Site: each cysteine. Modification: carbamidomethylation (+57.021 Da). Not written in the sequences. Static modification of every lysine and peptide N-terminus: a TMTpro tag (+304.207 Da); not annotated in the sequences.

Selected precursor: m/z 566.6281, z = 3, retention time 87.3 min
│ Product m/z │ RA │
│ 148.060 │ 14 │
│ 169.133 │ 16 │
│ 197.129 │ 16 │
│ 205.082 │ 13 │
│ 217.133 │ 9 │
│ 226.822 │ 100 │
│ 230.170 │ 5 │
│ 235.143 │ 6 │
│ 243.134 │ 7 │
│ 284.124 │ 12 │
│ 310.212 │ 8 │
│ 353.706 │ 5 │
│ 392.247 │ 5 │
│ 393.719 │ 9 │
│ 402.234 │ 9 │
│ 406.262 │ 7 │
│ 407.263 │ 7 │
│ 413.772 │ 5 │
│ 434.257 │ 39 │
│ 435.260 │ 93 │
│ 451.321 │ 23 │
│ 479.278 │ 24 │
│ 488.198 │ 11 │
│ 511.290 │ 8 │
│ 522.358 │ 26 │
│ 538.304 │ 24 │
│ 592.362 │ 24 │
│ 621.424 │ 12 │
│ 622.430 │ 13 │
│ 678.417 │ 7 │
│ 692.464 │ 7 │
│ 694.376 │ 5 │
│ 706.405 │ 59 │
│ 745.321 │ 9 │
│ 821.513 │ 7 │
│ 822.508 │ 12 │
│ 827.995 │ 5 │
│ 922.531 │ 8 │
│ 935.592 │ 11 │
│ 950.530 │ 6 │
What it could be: {"SSINPFLFPGEGE": "99%"}
Elemental formula: C72[13C]7H117N15[15N]2O24 | Precursor error: -0.5 ppm | Share of listed intensity explained: 26% | Bonds covered: 8 of 12 | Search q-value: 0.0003 | Measured neutral mass: 1696.862 Da | Order taken from the database: P5-F6, L7-F8, P9-E11
Peaks accounted for:
ion	m/z
y(1)	148.060
y(2)	205.082
y(5)	488.198
b(1)	392.247
b(2)	479.278
b(3)	592.362
b(4)	706.405
b(6)	950.530
a(6)	922.531
PGE internal	284.124

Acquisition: Proteins were proteolysed with trypsin. Instrument: Orbitrap Fusion Lumos.